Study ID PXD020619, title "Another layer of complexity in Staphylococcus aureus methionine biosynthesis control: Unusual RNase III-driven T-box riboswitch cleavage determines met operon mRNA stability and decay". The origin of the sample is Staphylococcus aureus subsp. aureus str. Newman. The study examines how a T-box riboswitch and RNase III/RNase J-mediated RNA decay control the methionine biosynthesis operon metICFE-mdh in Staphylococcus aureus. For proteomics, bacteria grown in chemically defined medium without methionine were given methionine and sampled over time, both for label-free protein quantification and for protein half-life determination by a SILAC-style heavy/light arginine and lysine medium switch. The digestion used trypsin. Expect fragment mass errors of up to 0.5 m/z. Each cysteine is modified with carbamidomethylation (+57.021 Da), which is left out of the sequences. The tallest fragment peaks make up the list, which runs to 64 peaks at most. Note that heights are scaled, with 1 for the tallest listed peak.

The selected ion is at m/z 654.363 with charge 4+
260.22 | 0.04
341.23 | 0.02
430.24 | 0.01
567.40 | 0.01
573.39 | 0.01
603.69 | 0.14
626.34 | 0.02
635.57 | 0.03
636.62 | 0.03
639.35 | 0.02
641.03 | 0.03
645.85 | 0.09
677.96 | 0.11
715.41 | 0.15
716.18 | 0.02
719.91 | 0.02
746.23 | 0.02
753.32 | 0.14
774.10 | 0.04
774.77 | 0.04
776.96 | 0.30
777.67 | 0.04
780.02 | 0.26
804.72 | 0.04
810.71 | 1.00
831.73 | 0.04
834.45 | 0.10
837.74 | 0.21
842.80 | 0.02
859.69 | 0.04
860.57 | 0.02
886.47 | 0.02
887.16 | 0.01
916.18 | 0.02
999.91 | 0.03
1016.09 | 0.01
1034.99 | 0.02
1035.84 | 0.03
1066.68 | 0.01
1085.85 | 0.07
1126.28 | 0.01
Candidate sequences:
1. NATALISLLSTNVDKDVIDAGKDLK: confident
Mods: none; Chemical formula: C113H196N30O40; Calculated monoisotopic mass: 2613.4225 Da; Cleavages seen: 7 of 24; Taxon: Staphylococcus aureus; Observed mass: 2613.423 Da; Residues the ladder does not order: S7-T11, N12-D23, L24-K25
Fragment annotation: y23+++ at 810.71, y22+++ at 776.96, b23-H2O+++ at 780.02, y21+++ at 753.32, y19+++ at 677.96, y24+++ at 834.45, b11+ at 1085.85, y2+ at 260.22, b13-H2O++ at 641.03